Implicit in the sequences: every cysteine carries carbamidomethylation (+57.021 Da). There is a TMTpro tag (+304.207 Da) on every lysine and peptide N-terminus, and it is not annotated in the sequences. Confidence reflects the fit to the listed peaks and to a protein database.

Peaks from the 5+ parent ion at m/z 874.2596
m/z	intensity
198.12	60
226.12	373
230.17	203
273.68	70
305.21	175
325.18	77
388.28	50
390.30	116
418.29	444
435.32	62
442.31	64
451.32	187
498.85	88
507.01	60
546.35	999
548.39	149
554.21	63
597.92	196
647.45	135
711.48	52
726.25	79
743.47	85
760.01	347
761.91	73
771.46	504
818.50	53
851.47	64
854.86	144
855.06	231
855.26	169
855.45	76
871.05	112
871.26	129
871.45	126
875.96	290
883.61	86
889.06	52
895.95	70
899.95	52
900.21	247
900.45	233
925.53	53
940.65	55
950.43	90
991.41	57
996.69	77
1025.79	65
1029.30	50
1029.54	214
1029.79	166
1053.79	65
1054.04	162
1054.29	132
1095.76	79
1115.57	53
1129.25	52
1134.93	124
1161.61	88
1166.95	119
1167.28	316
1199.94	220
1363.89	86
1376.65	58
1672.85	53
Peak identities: y(1)+ (451.32) | y(2)+ (883.61) | y(2)++ (442.31) | y(3)+ (996.69) | y(3)++ (498.85) | y(4)+ (1095.76) | y(4)++ (548.39) | y(5)++ (597.92) | y(6)++ (647.45) | y(7)++ (711.48) | y(8)++ (760.01) | y(8)+++ (507.01) | b(1)+ (418.29) | b(2)+ (546.35) | b(4)+ (771.46) | b(19)+++ (950.43) | a(1)+ (390.30) | a(4)+ (743.47) | int QP-CO (198.12) | int QP (226.12) | int PQV (325.18) | int PPDED (554.21) | cleaved tag (305.21)
Candidate: IQPQPPDEDGDHS[Phospho]DKEDEQPQVVVLKK 0.99
Chemical formula: C163[13C]28H309N40[15N]8O64P; Calculated monoisotopic mass: 4366.2840 Da; Cleavages seen: 11 of 26; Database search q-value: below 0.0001; Taxon: Homo sapiens; Observed mass: 4366.262 Da

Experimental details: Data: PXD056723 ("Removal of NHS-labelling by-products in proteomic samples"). The study covers Homo sapiens and Bos taurus. The sample: strain: Expi293; material: cell line tryptic peptides; treatment: pooled quench conditions; extract: phosphopeptide enriched (Zr IMAC); pooled channels: Tris, hydroxylamine, methylamine quench. Digestion of the proteins employed trypsin. The measurements used Orbitrap Ascend as the mass spectrometer and HCD for fragmentation.